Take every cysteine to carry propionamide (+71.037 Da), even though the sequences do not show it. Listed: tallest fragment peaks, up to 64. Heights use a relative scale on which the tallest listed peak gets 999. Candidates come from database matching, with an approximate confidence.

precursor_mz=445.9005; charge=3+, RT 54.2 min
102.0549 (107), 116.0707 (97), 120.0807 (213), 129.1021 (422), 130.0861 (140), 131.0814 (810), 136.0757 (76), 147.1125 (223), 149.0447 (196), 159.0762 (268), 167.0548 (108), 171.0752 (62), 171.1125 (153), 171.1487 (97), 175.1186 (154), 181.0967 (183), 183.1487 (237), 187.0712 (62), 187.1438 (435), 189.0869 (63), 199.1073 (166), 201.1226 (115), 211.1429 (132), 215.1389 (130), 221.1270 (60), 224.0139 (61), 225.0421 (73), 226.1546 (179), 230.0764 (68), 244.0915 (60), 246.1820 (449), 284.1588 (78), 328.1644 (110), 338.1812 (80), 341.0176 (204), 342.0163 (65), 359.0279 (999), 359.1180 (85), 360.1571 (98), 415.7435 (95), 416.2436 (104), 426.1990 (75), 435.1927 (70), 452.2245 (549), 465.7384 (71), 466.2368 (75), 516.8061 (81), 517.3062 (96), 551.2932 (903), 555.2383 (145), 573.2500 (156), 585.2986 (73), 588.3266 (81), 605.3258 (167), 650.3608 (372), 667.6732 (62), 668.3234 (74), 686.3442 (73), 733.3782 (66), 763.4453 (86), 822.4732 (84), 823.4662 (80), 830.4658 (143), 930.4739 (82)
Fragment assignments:
- 175.1186: y1 +R
- 338.1812: y2 +Y
- 452.2245: y3 +N
- 551.2932: y4 +V
- 650.3608: y5 +V
- 763.4453: y6 +L
- 215.1389: b2 +TL
- 573.2500: b6
- 426.1990: b5-H2O
- 555.2383: b6-H2O
- 668.3234: b7-H2O
- 187.1438: a2
- 230.0764: DGG internal
- 244.0915: GGE internal
- 359.1180: DGGE internal
- 102.0549: imm(E)
- 136.0757: imm(Y)
Peptide call: TLDGGELVVNYR
Estimated confidence: 0.99
Modified residues: none | Monoisotopic mass: 1334.6830 Da | Precursor error: -2.5 ppm | Intensity explained: 32% | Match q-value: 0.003 | Protein: Galactose mutarotase (GALM, Q5EA79) | Species: Bos taurus | Neutral mass: 1334.680 Da

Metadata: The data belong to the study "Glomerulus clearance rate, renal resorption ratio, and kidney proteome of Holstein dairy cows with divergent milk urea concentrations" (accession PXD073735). Source species: Bos taurus. The peptides result from digestion with trypsin. What were the spectra measured on? Q Exactive HF.